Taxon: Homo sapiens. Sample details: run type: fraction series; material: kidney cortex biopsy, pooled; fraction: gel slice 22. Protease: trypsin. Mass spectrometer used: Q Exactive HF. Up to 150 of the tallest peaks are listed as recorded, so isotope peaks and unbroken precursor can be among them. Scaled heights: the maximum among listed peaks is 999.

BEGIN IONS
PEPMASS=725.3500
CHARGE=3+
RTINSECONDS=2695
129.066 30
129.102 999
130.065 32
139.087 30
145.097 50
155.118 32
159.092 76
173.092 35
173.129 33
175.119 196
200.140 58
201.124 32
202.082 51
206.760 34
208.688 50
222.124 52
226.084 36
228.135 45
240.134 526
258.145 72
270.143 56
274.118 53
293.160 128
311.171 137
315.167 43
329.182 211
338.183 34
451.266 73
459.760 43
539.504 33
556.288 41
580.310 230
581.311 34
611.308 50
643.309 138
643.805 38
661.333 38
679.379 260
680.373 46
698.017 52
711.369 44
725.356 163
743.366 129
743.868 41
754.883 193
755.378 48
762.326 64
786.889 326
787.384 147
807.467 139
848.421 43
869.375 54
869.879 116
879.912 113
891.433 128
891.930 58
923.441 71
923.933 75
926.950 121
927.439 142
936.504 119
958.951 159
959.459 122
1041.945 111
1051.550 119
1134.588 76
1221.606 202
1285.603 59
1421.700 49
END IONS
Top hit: EKASWSSLSM(+15.99)DEKVELYR
Probability correct: 0.99
Modifications: oxidation on M10
Chemical formula: C94H148N24O33S
Monoisotopic mass: 2173.0361 Da
Share of listed intensity explained: 62%
Backbone bonds with an ion: 14 of 17
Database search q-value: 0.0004
Protein: Cytochrome c oxidase subunit 4 isoform 1, mitochondrial (COX4I1, P13073)
Location: 66-83
Observed mass: 2173.028 Da
Order not fixed by the main ion series: E1-K2, S7-L8, S9-M10
Fragment annotation: 159.092 imm W, 173.129 internal SL-CO, 175.119 y1, 200.140 internal KA, 201.124 internal SL, 240.134 b2-H2O, 258.145 b2, 274.118 internal SW, 311.171 b3-H2O, 329.182 b3, 338.183 y2, 451.266 y3, 459.760 y7-H2O++, 580.310 y4, 581.311 y4 13C, 611.308 y10-CH4SO++, 643.309 y10++, 679.379 y5, 711.369 y12-CH4SO++, 725.356 parent+++, 743.366 y12++, 743.868 y12++ 13C, 754.883 y13-CH4SO++, 755.378 y13-CH4SO++ 13C, 786.889 y13++, 787.384 y13++ 13C, 807.467 y6, 879.912 y14++, 891.433 y15-CH4SO++, 891.930 y15-CH4SO++ 13C, 923.441 y15++, 936.504 y7, 958.951 y16++, 959.459 y16++ 13C, 1051.550 y8, 1221.606 y10-CH4SO, 1285.603 y10